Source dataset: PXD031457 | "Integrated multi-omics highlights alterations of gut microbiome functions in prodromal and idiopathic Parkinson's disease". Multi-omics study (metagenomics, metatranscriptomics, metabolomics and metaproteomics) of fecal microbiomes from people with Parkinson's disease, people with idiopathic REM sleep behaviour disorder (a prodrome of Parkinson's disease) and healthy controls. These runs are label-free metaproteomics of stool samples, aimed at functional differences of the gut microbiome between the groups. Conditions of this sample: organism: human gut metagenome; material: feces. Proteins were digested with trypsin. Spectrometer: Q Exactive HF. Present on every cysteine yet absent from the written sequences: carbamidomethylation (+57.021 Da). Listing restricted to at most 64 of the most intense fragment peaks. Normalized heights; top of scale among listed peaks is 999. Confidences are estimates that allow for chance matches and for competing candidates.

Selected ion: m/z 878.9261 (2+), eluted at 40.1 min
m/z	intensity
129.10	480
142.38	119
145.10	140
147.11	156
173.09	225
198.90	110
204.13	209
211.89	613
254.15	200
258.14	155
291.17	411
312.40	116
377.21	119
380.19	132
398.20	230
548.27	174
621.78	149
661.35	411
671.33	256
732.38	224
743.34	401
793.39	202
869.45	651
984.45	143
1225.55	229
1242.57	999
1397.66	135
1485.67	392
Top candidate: ATVGSVGNSDHALEQSGK - confident
Chemical formula: C71H117N23O29
Theoretical neutral mass: 1755.8388 Da
Precursor mass error: -0.6 ppm
Explained intensity: 80%
Backbone bonds with an ion: 12 of 17
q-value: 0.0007
Observed mass: 1755.838 Da
Residues the ladder does not order: A1-T2, G4-S5, G7-S9, E14-Q15
Peaks accounted for: 129.10 y1-H2O, 145.10 a2, 147.11 y1, 173.09 b2, 204.13 y2, 254.15 b3-H2O, 258.14 internal TVG, 291.17 y3, 398.20 b5-H2O, 548.27 y5, 621.78 y12++, 661.35 y6, 671.33 y13++, 732.38 y7, 743.34 y15++, 869.45 y8, 984.45 y9, 1225.55 y12-NH3, 1242.57 y12, 1485.67 y15